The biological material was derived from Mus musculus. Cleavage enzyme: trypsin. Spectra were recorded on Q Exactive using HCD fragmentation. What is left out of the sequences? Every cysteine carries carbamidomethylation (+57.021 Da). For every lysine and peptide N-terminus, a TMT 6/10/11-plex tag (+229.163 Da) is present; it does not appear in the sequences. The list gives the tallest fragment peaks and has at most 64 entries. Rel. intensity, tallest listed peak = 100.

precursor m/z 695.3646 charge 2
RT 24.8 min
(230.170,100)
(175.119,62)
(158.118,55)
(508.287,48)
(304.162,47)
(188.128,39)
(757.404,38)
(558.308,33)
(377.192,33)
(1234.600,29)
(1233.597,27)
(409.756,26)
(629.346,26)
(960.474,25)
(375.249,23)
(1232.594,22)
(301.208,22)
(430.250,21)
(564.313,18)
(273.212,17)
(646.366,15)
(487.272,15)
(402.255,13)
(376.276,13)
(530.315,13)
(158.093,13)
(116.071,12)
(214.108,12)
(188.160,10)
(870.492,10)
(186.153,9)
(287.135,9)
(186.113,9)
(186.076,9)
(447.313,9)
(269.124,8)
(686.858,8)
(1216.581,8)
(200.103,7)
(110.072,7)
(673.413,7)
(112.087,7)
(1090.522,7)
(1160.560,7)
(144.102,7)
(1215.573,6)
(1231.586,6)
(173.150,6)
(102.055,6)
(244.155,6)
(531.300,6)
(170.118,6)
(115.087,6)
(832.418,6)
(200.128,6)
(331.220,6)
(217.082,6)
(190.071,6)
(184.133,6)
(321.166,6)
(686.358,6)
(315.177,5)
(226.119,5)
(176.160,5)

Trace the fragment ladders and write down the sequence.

A neutral mass of 1388.715 Da follows from the precursor at m/z 695.3646 with charge 2+.

y series, C-terminal residue first, counted from water plus a proton (19.018):
y1 175.119: +156.101 = R
y2 304.162: +129.043 = E
y 832.418: +528.256 = an open gap
y 960.474: +128.056 = a gap (could be Q, or A + G, in either order)
Going from the last y ion to the whole peptide (MH+): 429.25 = a gap (could be A + E, after taking off the terminal +229.16, in either order)

Start at 1.007 (a proton) and follow the b series from the N-terminus:
b1 301.208: +300.201 = A with the terminal +229.16
b2 430.250: +129.042 = E
b3 487.272: +57.022 = G
b4 558.308: +71.036 = A
b5 629.346: +71.038 = A
b6 757.404: +128.058 = Q
b7 870.492: +113.088 = L/I

Joining the ladders at b 870.492 and y 304.162: 216.08 = a gap (could be D + T, or E + S, in either order)

Together the steps give AEGAAQL<gap 216.08>ER, with each open stretch written as its mass. Mass does not tell L from I, so L stands for either.

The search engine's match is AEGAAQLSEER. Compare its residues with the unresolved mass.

- SE: calculated 216.075, observed 216.08
Whole peptide: calculated 1388.710 Da, measured 1388.715.

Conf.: confident
Peak labels: imm(E) = 102.06, imm(R-NH3) = 112.09, y1-NH3 = 158.09, y1 = 175.12, internal GAA = 200.10, tag ion = 230.17, a1 = 273.21, y2-NH3 = 287.14, b1 = 301.21, y2 = 304.16, a2 = 402.26, b2 = 430.25, b3 = 487.27, a4 = 530.32, b4 = 558.31, b5 = 629.35, prec-H2O(2+) = 686.36, prec-H2O(2+) iso1 = 686.86, b6 = 757.40, y7 = 832.42, b7 = 870.49, y9 = 960.47